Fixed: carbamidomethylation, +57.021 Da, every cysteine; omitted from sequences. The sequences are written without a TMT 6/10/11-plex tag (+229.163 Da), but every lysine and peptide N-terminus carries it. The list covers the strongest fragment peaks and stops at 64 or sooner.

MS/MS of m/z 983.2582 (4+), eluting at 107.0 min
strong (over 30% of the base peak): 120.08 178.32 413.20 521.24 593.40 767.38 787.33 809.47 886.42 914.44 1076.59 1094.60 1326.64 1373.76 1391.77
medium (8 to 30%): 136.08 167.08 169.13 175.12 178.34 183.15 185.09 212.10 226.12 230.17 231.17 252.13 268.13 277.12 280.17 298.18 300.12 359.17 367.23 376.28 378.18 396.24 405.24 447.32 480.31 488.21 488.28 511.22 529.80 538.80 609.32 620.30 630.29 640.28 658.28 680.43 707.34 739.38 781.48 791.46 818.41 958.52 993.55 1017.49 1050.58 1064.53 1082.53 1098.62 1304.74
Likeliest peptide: HLLSEPSTPLSPPGPGDVFFPSLDPVPDSPNFEVI (very likely, 90%)
Modified residues: only the fixed ones; Molecular formula: C180[13C]4H274N39[15N]O55; Precursor mass error: +1.5 ppm; Bond coverage: 11 of 34; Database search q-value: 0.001; Protein match: V-type immunoglobulin domain-containing suppressor of T-cell activation (VSIR, Q9H7M9); Position in protein: 277-311; Precursor neutral mass: 3929.004 Da; Order not shown by the fragments: P6-S7, P9-L10, P12-V26, P27-E33, V34-I35
Fragment assignments: 809.47 is b(5); 413.20 is internal PSLD; 120.08 is imm F; 1094.60 is b(8); 1373.76 is b(11)-H2O; 1391.77 is b(11); 1076.59 is b(8)-H2O; 593.40 is b(3); 521.24 is internal PPGPGD; 212.10 is internal GPG; 298.18 is internal PLS; 1304.74 is b(10); 1017.49 is y(9); 511.22 is internal PDSPN; 230.17 is cleaved tag; 488.21 is internal PNFE; 280.17 is internal PLS-H2O; 480.31 is b(2); 791.46 is b(5)-H2O; 300.12 is internal PDS; 680.43 is b(4); 658.28 is internal PDSPNF; 231.17 is y(2); 609.32 is internal PSLDPV; 538.80 is b(8)-H2O²⁺; 367.23 is b(1); 359.17 is internal PNF; 993.55 is b(7); 405.24 is b(5)²⁺; 252.13 is internal PPG; 781.48 is a(5); 396.24 is b(5)-H2O²⁺

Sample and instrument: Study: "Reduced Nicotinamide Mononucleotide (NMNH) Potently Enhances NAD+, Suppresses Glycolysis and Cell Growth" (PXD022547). organism=Homo sapiens. Conditions of this sample: material: cultured cells. Enzymatic digestion was performed using trypsin. Instrument used: Orbitrap Fusion Lumos. Fragmentation used: HCD.